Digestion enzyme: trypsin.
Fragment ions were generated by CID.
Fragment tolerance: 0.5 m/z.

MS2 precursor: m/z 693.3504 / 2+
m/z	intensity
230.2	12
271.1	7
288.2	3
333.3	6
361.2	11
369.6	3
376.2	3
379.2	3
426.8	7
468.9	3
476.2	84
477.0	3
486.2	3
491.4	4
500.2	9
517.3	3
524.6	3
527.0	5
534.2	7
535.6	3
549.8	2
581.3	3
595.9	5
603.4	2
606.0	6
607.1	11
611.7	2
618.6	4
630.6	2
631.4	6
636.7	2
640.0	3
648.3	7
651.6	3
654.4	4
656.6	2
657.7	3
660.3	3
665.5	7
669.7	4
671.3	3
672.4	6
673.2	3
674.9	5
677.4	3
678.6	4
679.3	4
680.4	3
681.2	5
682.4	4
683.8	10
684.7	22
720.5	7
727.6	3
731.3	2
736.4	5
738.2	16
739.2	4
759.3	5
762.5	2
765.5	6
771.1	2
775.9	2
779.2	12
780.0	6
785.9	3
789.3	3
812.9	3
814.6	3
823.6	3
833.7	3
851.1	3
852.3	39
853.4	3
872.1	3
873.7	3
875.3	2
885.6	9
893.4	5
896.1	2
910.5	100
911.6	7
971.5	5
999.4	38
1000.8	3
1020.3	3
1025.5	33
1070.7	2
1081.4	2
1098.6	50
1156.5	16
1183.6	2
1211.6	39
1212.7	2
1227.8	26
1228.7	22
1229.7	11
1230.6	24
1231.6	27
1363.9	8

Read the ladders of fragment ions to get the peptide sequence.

Precursor m/z = 693.3504, charge = 2+, neutral mass = 1384.686 Da.

The y-ion series, read from the C-terminus, with a start of 19.018 (water plus a proton):
y2 288.2: +269.2 = possibly L/I + R (order not shown)
y4 534.2: +246.0 = possibly D + M, or F + V, or M(+15.99) + V (order not shown)
y5 648.3: +114.1 = N
y6 779.2: +130.9 = M
y7 910.5: +131.3 = M
y8 1025.5: +115.0 = D
From the last y ion up to MH+: 360.2 = M with the terminal +229.16

Series: b; read from: N-terminus; start: a proton (1.007):
b1 361.2: +360.2 = M with the terminal +229.16
b2 476.2: +115.0 = D
b3 607.1: +130.9 = M
b4 738.2: +131.1 = M
b5 852.3: +114.1 = N
b6 999.4: +147.1 = F
b7 1098.6: +99.2 = V
b8 1211.6: +113.0 = L/I
MH+ minus water minus the last b ion: 156.1 = R

Match: (tmt)-MDMMNFVIR, calculated mass 1384.687 Da. Caveat: nothing in these steps tells L from I.

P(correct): 99%
Labelled peaks: 910.5 is y7; 476.2 is b2; 1098.6 is b7; 852.3 is b5; 1211.6 is b8; 999.4 is b6; 1025.5 is y8; 684.7 is prec-H2O++; 738.2 is b4; 779.2 is y6; 607.1 is b3; 361.2 is b1; 911.6 is y7 iso1; 271.1 is y2-NH3; 534.2 is y4; 648.3 is y5; 333.3 is a1; 631.4 is y5-NH3; 780.0 is y6 iso1; 893.4 is y7-NH3; 739.2 is b4 iso1; 853.4 is b5 iso1; 288.2 is y2; 517.3 is y4-NH3; 477.0 is b2 iso1; 1081.4 is b7-NH3; 1212.7 is b8 iso1